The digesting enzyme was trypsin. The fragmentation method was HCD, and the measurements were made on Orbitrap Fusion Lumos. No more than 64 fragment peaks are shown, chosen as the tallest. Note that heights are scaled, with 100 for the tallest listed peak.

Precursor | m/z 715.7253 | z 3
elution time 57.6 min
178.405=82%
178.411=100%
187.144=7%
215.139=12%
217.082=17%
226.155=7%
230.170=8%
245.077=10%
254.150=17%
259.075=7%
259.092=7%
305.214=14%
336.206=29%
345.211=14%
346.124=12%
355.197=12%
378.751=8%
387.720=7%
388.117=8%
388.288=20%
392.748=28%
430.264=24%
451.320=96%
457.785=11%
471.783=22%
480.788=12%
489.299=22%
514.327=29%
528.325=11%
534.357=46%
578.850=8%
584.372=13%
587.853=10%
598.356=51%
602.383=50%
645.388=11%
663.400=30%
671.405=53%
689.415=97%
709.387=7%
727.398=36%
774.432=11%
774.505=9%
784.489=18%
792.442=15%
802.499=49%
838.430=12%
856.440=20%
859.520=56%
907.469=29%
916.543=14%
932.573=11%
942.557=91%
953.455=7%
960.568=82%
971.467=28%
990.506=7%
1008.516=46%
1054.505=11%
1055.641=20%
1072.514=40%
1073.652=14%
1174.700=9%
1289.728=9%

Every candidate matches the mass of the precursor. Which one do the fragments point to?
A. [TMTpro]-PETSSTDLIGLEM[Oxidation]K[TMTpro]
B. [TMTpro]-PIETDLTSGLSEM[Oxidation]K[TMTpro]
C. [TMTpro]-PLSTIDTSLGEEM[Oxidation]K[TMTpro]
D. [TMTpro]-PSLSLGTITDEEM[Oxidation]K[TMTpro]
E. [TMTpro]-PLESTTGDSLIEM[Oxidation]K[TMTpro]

Answer: D ([TMTpro]-PSLSLGTITDEEM[Oxidation]K[TMTpro]).

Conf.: firm, 99%
What each peak is: 451.32 y1, 598.36 y2, 727.40 y3, 856.44 y4, 971.47 y5, 1072.51 y6, 489.30 b2, 602.38 b3, 689.42 b4, 802.50 b5, 859.52 b6, 960.57 b7, 1073.65 b8, 1174.70 b9, 1289.73 b10, 534.36 y2-CH4SO, 663.40 y3-CH4SO, 709.39 y3-H2O, 355.20 y3-H2O++, 792.44 y4-CH4SO, 838.43 y4-H2O, 907.47 y5-CH4SO, 953.46 y5-H2O, 1008.52 y6-CH4SO, 1054.51 y6-H2O, 584.37 b3-H2O, 671.41 b4-H2O, 784.49 b5-H2O, 942.56 b7-H2O, 1055.64 b8-H2O, 774.51 a5, 932.57 a7, 187.14 int TI-CO, 215.14 int TI, 217.08 int TD, 245.08 int DE, 259.09 int EE, 346.12 int TDE, 305.21 whole tag